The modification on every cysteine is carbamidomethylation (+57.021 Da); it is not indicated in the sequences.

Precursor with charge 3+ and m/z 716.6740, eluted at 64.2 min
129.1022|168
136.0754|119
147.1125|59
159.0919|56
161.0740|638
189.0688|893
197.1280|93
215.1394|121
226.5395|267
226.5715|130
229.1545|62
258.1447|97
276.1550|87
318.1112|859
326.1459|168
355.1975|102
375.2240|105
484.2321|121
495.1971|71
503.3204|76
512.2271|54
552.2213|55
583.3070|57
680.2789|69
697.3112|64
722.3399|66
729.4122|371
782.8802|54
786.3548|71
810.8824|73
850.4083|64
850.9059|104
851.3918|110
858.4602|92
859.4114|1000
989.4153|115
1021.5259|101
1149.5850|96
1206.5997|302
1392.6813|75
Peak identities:
- y1, 147.11
- y2, 276.16
- y3, 375.22
- y4, 503.32
- y6, 729.41
- y7, 858.46
- y8, 1021.53
- y10, 1149.59
- y11, 1206.60
- y12, 1392.68
- y15^2, 810.88
- y16^2, 859.41
- b2, 189.07
- b3, 318.11
- y1-H2O, 129.10
- y2-H2O, 258.14
- y16-H2O^2, 850.41
- y16-NH3^2, 850.91
- a2, 161.07
- int(PGGN), 326.15
- int(PEK), 355.20
- int(PGGNW), 512.23
- int(PEKVE), 583.31
- imm(Y), 136.08
- imm(W), 159.09
Plausible peptides:
* GMEIPGGNWGGAYEPEKVEK, 0.99
Modifications: none
Chemical formula: C95H142N24O31S
Precursor error: +0.4 ppm
Bonds covered: 14 of 19
From protein: ABC transporter substrate-binding protein (CBS1_04840, A0ABX5QRL8)
Organism: Fervidobacterium changbaicum
Order not shown by the fragments: G1-M2, G6-N8, G11-A12, P15-E16

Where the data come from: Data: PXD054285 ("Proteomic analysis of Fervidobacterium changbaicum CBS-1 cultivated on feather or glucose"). Organism of origin: Fervidobacterium changbaicum. Recorded for this sample: strain: CBS-1; genome: CP026721. Proteolytic enzyme: trypsin. The instrument in this experiment was Orbitrap Exploris 480.